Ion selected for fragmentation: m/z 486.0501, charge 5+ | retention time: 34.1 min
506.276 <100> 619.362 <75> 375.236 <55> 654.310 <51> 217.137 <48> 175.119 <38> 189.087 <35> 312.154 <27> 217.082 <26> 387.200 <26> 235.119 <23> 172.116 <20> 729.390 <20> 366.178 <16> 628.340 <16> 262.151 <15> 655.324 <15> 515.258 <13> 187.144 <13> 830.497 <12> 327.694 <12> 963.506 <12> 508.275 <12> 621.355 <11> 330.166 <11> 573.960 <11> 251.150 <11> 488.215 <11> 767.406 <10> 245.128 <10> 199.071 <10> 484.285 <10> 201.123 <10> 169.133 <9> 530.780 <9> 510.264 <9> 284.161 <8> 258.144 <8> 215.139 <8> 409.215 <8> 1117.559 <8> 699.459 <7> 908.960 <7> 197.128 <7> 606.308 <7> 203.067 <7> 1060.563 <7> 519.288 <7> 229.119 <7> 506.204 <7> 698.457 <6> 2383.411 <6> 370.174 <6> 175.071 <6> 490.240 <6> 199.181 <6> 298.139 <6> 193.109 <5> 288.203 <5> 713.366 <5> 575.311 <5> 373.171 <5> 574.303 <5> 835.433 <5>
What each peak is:
ion	m/z
a2	217.14
y1	175.12
y3	387.20
y6	729.39
internal DLH	366.18
y5	628.34
b11^2	655.32
y4	515.26
y8	963.51
y15^3	573.96
b2	245.13
y9^2	530.78
y10	1117.56
y16^2	908.96
y16^3	606.31
y9	1060.56
y3-NH3	370.17
Top candidate: MIDLHPHLNTHGPPHTLQPDR
Reliability: high
PTMs: none; Theoretical neutral mass: 2425.2073 Da; Precursor error: +2.8 ppm; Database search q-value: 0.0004; Residues the ladder does not order: M1-I2, D3-H5, H7-H11, P14-H15, P19-D20

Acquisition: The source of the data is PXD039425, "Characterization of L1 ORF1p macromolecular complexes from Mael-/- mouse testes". The specimen is from Mus musculus. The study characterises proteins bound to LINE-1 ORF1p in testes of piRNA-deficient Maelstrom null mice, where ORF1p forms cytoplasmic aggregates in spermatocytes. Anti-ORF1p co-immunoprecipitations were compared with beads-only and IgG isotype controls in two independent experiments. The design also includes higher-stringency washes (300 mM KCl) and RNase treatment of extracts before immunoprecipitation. Conditions of this sample: strain: C57BL/6; material: testis extract; genotype: Mael knockout; time: 3 months of age; treatment: anti-ORF1p immunoprecipitation; extract: 300 mM KCl wash; rnase treatment: none. enzyme=trypsin. Acquisition: HCD on Q Exactive.